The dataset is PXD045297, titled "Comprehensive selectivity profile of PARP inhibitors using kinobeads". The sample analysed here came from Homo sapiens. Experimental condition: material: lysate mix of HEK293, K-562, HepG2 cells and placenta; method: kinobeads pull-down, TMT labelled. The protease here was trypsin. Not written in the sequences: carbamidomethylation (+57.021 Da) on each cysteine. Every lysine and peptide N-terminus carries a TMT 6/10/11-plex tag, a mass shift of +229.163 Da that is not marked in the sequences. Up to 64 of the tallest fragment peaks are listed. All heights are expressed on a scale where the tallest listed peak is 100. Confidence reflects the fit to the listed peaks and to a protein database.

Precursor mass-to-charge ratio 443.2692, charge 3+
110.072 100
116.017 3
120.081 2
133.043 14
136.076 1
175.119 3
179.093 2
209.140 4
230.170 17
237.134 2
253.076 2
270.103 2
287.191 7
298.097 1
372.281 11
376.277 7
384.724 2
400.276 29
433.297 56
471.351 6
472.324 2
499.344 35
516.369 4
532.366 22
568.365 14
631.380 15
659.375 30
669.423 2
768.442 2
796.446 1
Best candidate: GIVCHVGK (99%)
PTMs: only the fixed ones
Formula: C53[13C]8H104N14[15N]2O14S
Theoretical neutral mass: 1326.7848 Da
Precursor mass error: +0.8 ppm
Cleavages seen: 7 of 7
From protein: Dehydrogenase/reductase SDR family member 2, mitochondrial (DHRS2, Q13268)
Position in protein: 89-96
Species: Homo sapiens
Residues the ladder does not order: none
Peak labels:
110.072 100 H immonium
116.017 3 ?
120.081 2 ?
133.043 14 C(cam) immonium
136.076 1 ?
175.119 3 ?
179.093 2 ?
209.140 4 internal-HV-CO
230.170 17 cleaved tag
237.134 2 internal-HV
253.076 2 ?
270.103 2 internal-CH-CO
287.191 7 b1
298.097 1 internal-CH
372.281 11 a2
376.277 7 y1
384.724 2 ?
400.276 29 b2
433.297 56 y2
471.351 6 a3
472.324 2 ?
499.344 35 b3
516.369 4 ?
532.366 22 y3
568.365 14 ?
631.380 15 a4
659.375 30 b4
669.423 2 y4
768.442 2 ?
796.446 1 ?